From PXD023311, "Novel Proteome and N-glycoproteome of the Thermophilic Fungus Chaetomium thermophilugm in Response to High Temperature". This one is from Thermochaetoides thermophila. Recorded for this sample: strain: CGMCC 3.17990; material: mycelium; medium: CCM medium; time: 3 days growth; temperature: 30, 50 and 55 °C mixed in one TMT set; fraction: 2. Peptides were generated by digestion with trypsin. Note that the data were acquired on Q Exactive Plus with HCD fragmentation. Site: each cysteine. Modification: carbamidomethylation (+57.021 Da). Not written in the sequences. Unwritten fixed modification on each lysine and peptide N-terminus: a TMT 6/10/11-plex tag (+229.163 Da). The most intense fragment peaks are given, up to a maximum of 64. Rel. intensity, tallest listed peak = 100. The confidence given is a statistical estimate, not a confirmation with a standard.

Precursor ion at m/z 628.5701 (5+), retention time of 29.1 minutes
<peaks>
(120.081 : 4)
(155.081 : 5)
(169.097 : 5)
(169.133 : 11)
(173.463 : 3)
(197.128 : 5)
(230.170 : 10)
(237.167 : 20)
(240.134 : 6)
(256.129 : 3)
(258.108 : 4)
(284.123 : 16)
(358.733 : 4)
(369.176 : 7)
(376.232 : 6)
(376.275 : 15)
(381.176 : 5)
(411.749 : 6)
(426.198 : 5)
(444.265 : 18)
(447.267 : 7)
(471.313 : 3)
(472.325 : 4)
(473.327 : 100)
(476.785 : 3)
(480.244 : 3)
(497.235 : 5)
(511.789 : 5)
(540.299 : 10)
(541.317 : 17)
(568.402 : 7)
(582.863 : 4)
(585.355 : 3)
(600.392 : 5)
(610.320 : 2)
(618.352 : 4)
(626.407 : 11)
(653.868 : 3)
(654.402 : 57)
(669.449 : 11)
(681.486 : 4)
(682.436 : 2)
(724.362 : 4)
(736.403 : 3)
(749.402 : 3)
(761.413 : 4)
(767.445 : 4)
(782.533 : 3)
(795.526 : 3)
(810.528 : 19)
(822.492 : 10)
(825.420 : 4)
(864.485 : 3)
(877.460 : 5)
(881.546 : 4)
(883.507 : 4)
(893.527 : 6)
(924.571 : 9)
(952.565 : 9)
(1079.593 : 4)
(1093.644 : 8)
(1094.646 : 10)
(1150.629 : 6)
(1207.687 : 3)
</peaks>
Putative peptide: VDPLPAAEGALNPIKLEPGEPVPK
Probability: 0.99
Mods: only the fixed ones
Chemical formula: C136[13C]12H243N30[15N]3O40
Calculated monoisotopic mass: 3137.8309 Da
Precursor error: -5.3 ppm
Share of listed intensity explained: 74%
Bond coverage: 12 of 23
Protein: AMP-activated protein kinase glycogen-binding domain-containing protein (CTHT_0046280, G0S9L1)
Taxon: Chaetomium thermophilum
Order not shown by the fragments: V1-D2, P5-A6, E8-G9, L11-N12, P13-E17, P18-E20, P21-V22
Peak identities:
<peaks>
(120.081 : 4) ?
(155.081 : 5) PG internal
(169.097 : 5) PA internal
(169.133 : 11) PV-CO internal
(173.463 : 3) ?
(197.128 : 5) PV internal
(230.170 : 10) cleaved tag
(237.167 : 20) y2^2
(240.134 : 6) PAA internal
(256.129 : 3) ?
(258.108 : 4) AEG internal
(284.123 : 16) EPG internal
(358.733 : 4) ?
(369.176 : 7) PAAE internal
(376.232 : 6) ?
(376.275 : 15) y1
(381.176 : 5) PGEP internal
(411.749 : 6) ?
(426.198 : 5) PAAEG internal
(444.265 : 18) b2
(447.267 : 7) ?
(471.313 : 3) ?
(472.325 : 4) ?
(473.327 : 100) y2
(476.785 : 3) y7^2
(480.244 : 3) PGEPV internal
(497.235 : 5) PAAEGA internal
(511.789 : 5) ?
(540.299 : 10) ?
(541.317 : 17) b3
(568.402 : 7) PIK internal
(582.863 : 4) ?
(585.355 : 3) ?
(600.392 : 5) KLE internal
(610.320 : 2) ?
(618.352 : 4) ?
(626.407 : 11) a4
(653.868 : 3) ?
(654.402 : 57) b4
(669.449 : 11) y4
(681.486 : 4) PIKL internal
(682.436 : 2) ?
(724.362 : 4) ?
(736.403 : 3) ?
(749.402 : 3) ?
(761.413 : 4) ?
(767.445 : 4) ?
(782.533 : 3) ?
(795.526 : 3) ?
(810.528 : 19) PIKLE internal
(822.492 : 10) b6
(825.420 : 4) ?
(864.485 : 3) ?
(877.460 : 5) ?
(881.546 : 4) y12^2
(883.507 : 4) ?
(893.527 : 6) b7
(924.571 : 9) ?
(952.565 : 9) y7
(1079.593 : 4) b9
(1093.644 : 8) ?
(1094.646 : 10) ?
(1150.629 : 6) b10
(1207.687 : 3) ?
</peaks>